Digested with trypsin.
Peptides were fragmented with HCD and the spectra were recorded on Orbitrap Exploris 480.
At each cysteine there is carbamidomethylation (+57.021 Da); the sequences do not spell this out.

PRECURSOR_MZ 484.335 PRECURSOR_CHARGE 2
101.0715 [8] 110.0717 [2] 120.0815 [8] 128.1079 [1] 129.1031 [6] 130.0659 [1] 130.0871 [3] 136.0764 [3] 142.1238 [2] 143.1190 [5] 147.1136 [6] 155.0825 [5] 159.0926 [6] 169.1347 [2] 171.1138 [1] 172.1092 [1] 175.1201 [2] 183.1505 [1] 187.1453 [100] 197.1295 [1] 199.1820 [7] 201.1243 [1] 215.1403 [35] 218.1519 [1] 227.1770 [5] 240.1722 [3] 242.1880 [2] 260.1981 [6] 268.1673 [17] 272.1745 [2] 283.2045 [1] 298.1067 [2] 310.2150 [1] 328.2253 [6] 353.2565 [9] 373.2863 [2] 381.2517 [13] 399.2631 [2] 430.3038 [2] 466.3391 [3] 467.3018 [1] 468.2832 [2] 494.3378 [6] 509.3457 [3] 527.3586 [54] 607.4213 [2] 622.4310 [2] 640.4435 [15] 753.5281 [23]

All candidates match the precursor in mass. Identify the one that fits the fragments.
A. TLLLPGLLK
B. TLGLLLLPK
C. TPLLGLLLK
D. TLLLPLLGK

A, that is, TLLLPGLLK.

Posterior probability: 99%
Peaks accounted for: 129.1031 y1-H2O, 130.0871 y1-NH3, 143.1190 GL-CO internal, 147.1136 y1, 155.0825 PG internal, 171.1138 GL internal, 187.1453 a2, 197.1295 b2-H2O, 199.1820 LL-CO internal, 215.1403 b2, 227.1770 LL internal, 242.1880 y2-H2O, 260.1981 y2, 268.1673 LPG internal, 310.2150 b3-H2O, 328.2253 b3, 373.2863 y3, 381.2517 LLPG internal, 430.3038 y4, 527.3586 y5, 640.4435 y6, 753.5281 y7